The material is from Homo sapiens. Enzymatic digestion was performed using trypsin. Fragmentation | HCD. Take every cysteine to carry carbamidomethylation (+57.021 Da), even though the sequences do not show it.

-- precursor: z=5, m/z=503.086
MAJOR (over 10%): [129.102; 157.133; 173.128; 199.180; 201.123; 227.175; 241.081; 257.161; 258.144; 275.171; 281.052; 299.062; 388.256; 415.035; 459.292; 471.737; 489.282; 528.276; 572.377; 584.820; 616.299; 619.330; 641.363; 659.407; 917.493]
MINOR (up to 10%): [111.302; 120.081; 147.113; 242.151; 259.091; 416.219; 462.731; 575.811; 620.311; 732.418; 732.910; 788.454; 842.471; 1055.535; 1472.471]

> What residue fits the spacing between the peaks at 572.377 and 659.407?
Gap of 87.030 observed, consistent with residue mass 87.032 for serine (S).

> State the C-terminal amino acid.
Lysine (K)

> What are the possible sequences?
- LLPLHHMPTQLLSIEESLALQK - 0.99

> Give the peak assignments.
129.102 → y1-H2O
147.113 → y1
173.128 → int. LS-CO
199.180 → a2
201.123 → int. LS
227.175 → b2
241.081 → int. EE-H2O
242.151 → int. QL
257.161 → y2-H2O
258.144 → y2-NH3
259.091 → int. EE
275.171 → y2
388.256 → y3
459.292 → y4
572.377 → y5
575.811 → b10-H2O++
584.820 → b10++
616.299 → int. PLHHM
641.363 → b11++
659.407 → y6
732.418 → b13-H2O++
732.910 → b13-NH3++
788.454 → y7
842.471 → b7
917.493 → y8